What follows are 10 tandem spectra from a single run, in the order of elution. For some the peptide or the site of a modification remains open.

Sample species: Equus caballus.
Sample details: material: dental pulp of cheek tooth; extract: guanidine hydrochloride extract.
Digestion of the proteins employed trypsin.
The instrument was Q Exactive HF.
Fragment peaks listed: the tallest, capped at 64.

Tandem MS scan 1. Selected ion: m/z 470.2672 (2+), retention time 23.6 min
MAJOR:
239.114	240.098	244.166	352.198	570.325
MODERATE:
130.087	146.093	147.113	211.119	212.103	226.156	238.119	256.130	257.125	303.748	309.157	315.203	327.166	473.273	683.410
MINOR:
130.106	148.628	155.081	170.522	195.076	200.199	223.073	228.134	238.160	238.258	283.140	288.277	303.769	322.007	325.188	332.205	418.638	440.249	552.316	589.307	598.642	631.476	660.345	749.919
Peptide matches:
#1 QQIPGTAPK | 90%
#2 QQLPGTAPK | 10%
Bond coverage: 6 of 8
Peak identities (best match):
244.166,y2
570.325,y6
239.114,b2-H2O
240.098,b2-NH3
352.198,b3-H2O
226.156,y2-H2O
147.113,y1
130.087,y1-NH3
257.125,b2
256.130,internal-PGT
327.166,internal-PGTA
473.273,y5
683.410,y7
238.119,internal-PGT-H2O
315.203,y3
552.316,y6-H2O
228.134,y5-H2O(2+)
155.081,internal-PG

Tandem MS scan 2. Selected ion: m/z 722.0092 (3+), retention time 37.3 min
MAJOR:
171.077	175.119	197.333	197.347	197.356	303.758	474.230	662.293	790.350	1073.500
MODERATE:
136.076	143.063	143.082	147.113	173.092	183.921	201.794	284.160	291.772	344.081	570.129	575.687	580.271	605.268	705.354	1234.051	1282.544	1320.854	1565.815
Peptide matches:
#1 GPAGAP[Oxidation]GPP[Oxidation]GAAGTP[Oxidation]GLQGMP[Oxidation]GER | 20%
#2 GP[Oxidation]AGAP[Oxidation]GPPGAAGTP[Oxidation]GLQGMP[Oxidation]GER | 10%
#3 GP[Oxidation]AGAPGPP[Oxidation]GAAGTP[Oxidation]GLQGMP[Oxidation]GER | 10%
#4 something unlisted | 60%
Peak identities (best match):
662.293,y6
1073.500,y10
474.230,y4
790.350,y7
175.119,y1
605.268,y5
284.160,internal-P[Oxidation]GL

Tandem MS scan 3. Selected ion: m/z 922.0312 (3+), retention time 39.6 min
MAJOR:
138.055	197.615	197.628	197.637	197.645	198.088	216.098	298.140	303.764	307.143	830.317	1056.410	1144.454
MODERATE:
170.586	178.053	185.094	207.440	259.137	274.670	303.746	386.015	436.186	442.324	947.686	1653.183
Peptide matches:
#1 GGTEPPSSSEM[Oxidation]DDNSLSPEAC[Carbamidomethyl]YEC[Carbamidomethyl]K picked at isotope +1 | 25%
#2 GGTEP[Oxidation]PSSSEMDDNSLSPEAC[Carbamidomethyl]YEC[Carbamidomethyl]K picked at isotope +1 | 15%
#3 GGTEPP[Oxidation]SSSEMDDNSLSPEAC[Carbamidomethyl]YEC[Carbamidomethyl]K picked at isotope +1 | 15%
#4 something unlisted | 45%
Peak identities (best match):
198.088,b3-H2O
1056.410,y8
307.143,y2
216.098,b3
298.140,internal-PEA
830.317,y6
436.186,y3

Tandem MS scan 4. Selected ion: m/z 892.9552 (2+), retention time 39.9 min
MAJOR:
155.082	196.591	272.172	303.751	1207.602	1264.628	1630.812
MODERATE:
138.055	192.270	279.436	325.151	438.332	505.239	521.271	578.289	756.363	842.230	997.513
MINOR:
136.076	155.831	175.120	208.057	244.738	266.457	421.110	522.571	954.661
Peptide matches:
#1 GPP[Oxidation]GPVGPP[Oxidation]GLAGPPGESGR | 35%
#2 something unlisted | 65%
Peak identities:
1264.628,y14
1630.812,y18
1207.602,y13
155.082,b2
521.271,b6
325.151,b4
997.513,y11
756.363,y8
578.289,b7
505.239,y5
175.120,y1

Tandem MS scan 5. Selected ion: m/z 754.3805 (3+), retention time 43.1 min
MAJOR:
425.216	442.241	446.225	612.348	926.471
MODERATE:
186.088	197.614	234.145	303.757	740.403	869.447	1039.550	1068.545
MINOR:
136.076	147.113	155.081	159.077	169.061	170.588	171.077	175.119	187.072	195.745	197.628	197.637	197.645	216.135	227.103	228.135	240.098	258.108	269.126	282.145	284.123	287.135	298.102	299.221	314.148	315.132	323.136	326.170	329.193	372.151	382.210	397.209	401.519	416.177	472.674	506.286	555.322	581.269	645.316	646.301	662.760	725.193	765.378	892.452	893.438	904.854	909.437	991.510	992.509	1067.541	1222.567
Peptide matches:
#1 GAQGPP[Oxidation]GSTGP[Oxidation]P[Oxidation]GLIGEQGIP[Oxidation]GPR | 30%
#2 GAQGP[Oxidation]P[Oxidation]GSTGPP[Oxidation]GLIGEQGIP[Oxidation]GPR | 5%
#3 something unlisted | 65%
Peak identities (best match):
926.471,y9
442.241,y4
612.348,y6
425.216,y4-NH3
186.088,internal-QG
1039.550,y10
740.403,y7
869.447,y8
258.108,internal-EQ
1222.567,b14
159.077,internal-TG
171.077,internal-P[Oxidation]G
227.103,internal-P[Oxidation]P[Oxidation]
175.119,y1
909.437,y9-NH3
284.123,internal-GP[Oxidation]P[Oxidation]
169.061,internal-GE-H2O
314.148,b4
416.177,internal-P[Oxidation]GSTG
372.151,internal-GEQG
555.322,y5
240.098,b3-NH3
155.081,internal-GP
187.072,internal-GE
315.132,internal-GEQ
329.193,y3
397.209,internal-P[Oxidation]P[Oxidation]GL
581.269,b7

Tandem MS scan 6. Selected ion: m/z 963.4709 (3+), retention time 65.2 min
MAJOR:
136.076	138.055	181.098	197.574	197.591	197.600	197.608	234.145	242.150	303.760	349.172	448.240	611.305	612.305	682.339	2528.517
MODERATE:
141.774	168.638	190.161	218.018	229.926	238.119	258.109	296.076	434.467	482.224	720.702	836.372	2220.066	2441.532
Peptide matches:
#1 QLQEAAQGPTVTMTTNELYQAYVDSK picked at isotope +2 | 60%
#2 something unlisted | 40%
Peak identities:
234.145,y2
136.076,Y immonium
349.172,y3
682.339,y6
448.240,y4
242.150,b2
612.305,y5 M+1
611.305,y5
482.224,b4-NH3

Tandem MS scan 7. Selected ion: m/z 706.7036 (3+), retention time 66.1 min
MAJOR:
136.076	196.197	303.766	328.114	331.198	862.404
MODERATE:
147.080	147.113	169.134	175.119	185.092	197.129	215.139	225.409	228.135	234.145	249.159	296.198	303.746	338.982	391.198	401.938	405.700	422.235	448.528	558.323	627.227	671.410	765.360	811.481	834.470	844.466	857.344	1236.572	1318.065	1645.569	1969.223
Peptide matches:
#1 LTVPDDIAANC[Carbamidomethyl]IYLNIPSK picked at isotope +1 | 80%
#2 LTVPDDIAAN[Deamidated]C[Carbamidomethyl]IYLNIPSK | 5%
Peak identities (best match):
331.198,y3
136.076,Y immonium
328.114,internal-PDD
147.113,y1
197.129,b2-H2O
215.139,b2
834.470,y7
391.198,internal-YLN
558.323,y5
234.145,y2
296.198,b3-H2O
671.410,y6

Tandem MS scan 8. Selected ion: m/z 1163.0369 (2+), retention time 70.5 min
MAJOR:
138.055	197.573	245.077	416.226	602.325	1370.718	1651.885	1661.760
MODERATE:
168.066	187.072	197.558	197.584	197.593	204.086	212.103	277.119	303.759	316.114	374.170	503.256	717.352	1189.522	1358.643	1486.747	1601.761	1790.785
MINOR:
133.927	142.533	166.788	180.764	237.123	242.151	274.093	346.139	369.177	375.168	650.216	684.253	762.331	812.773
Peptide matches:
#1 ADEFSIPFEVEEVDDVSPGSR picked at isotope +1 | 90%
Bond coverage: 8 of 20
Peak identities:
1661.760,y15
602.325,y6
416.226,y4
717.352,y7
316.114,b3
503.256,y5
187.072,b2
1189.522,y11
374.170,internal-PFE

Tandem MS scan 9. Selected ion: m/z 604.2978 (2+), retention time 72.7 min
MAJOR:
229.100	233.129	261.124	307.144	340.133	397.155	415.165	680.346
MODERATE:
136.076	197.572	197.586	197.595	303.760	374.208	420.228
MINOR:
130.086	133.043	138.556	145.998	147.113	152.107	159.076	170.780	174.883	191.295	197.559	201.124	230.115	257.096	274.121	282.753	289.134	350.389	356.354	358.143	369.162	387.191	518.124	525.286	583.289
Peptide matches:
#1 C[Pyro-carbamidomethyl]LTGLPYIC[Carbamidomethyl]K | 75%
#2 something unlisted | 25%
Peak identities:
340.133,b3-H2O
397.155,b4-H2O
307.144,y2
680.346,y5
261.124,internal-PY
229.100,a2
415.165,b4
233.129,internal-PY-CO
420.228,y3
136.076,Y immonium
374.208,internal-LPY
147.113,y1
289.134,y2-H2O
257.096,b2
583.289,y4
358.143,b3
130.086,y1-NH3
159.076,internal-TG
274.121,internal-IC[Carbamidomethyl]
133.043,C(cam) immonium

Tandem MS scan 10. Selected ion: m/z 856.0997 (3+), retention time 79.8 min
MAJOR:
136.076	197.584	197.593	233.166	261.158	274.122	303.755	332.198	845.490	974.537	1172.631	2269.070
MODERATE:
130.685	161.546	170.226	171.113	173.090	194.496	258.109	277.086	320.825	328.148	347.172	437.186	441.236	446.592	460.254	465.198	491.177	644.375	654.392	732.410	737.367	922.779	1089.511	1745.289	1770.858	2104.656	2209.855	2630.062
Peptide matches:
#1 LFAQLAGDDM[Oxidation]EVSPTELMNILNK picked at isotope +1 | 90%
Bond coverage: 8 of 22
Peak identities:
261.158,b2
233.166,a2
1172.631,y10
332.198,b3
974.537,y8
845.490,y7
460.254,b4
347.172,internal-FAQ
328.148,internal-PTE
491.177,internal-DM[Oxidation]EV
732.410,y6
644.375,b6
441.236,internal-PTEL